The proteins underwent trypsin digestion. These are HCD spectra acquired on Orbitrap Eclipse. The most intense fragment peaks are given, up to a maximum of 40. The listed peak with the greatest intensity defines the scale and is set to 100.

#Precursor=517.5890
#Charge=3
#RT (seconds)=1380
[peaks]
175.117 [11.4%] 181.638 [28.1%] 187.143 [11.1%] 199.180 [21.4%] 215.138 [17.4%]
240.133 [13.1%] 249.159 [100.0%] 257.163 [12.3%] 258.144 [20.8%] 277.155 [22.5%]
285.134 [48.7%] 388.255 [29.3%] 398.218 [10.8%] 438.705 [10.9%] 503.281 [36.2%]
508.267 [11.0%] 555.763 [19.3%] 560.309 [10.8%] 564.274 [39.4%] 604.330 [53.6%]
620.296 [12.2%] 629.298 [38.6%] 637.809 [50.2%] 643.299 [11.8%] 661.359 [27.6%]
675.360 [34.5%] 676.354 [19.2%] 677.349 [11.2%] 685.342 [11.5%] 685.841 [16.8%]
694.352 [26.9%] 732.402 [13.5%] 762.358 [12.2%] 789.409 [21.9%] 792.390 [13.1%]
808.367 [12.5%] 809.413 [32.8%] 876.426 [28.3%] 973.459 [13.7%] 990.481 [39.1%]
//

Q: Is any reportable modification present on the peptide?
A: No.

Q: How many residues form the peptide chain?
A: A total of 13 residues.

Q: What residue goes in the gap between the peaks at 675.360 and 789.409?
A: Subtraction gives 114.049, which matches the residue mass of asparagine (N) (114.043).

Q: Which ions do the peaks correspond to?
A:
mz,ion
388.26,y3 +LQK
503.28,y4 +D
604.33,y5 +T
675.36,y6 +A
789.41,y7 +N
990.48,y9 +NS
564.27,y10²⁺ +H
637.81,y11²⁺ +F
694.35,y12²⁺ +L
277.16,b2 +YL
762.36,b6
438.71,b7²⁺ +N
257.16,y2-H2O
258.14,y2-NH3
973.46,y9-NH3
555.76,y10-NH3²⁺
629.30,y11-NH3²⁺
685.34,y12-H2O²⁺
685.84,y12-NH3²⁺
249.16,a2
285.13,internal FH
398.22,internal LFH

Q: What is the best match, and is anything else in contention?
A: YLFHNSNATDLQK - confident, 99%

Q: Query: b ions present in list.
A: b2, b6 and b7.

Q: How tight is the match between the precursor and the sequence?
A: Error in ppm: -4.7 (calculated m/z 517.5914).